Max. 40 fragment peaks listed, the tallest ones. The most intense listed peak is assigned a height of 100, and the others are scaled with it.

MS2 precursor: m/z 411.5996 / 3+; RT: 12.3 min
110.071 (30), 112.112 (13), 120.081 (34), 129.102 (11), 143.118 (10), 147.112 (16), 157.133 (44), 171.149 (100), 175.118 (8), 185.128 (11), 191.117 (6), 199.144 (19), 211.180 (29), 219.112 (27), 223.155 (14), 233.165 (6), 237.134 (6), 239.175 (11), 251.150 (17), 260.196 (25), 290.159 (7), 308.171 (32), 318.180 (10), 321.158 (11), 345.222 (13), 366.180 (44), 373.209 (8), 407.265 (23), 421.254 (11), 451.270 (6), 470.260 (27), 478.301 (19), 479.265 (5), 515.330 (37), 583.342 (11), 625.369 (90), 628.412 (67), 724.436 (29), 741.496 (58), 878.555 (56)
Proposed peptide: ALAVHLLGLGLR (99%)
Mods: none; Molecular formula: C57H101N17O13; Error: +0.4 ppm; Bond coverage: 7 of 11; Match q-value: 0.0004
Fragment assignments:
110.071 30 imm H
112.112 13 unknown
120.081 34 unknown
129.102 11 unknown
143.118 10 unknown
147.112 16 unknown
157.133 44 a2
171.149 100 unknown
175.118 8 y1
185.128 11 b2
191.117 6 unknown
199.144 19 unknown
211.180 29 unknown
219.112 27 unknown
223.155 14 unknown
233.165 6 unknown
237.134 6 unknown
239.175 11 unknown
251.150 17 unknown
260.196 25 unknown
290.159 7 unknown
308.171 32 AVH internal
318.180 10 unknown
321.158 11 unknown
345.222 13 y3
366.180 44 unknown
373.209 8 unknown
407.265 23 unknown
421.254 11 LAVH internal
451.270 6 unknown
470.260 27 unknown
478.301 19 unknown
479.265 5 unknown
515.330 37 y5
583.342 11 unknown
625.369 90 unknown
628.412 67 y6
724.436 29 unknown
741.496 58 y7
878.555 56 y8

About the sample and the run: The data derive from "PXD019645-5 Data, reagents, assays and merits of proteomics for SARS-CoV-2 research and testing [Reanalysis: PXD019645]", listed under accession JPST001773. Digested with trypsin. Acquisition instrument: Orbitrap Fusion Lumos.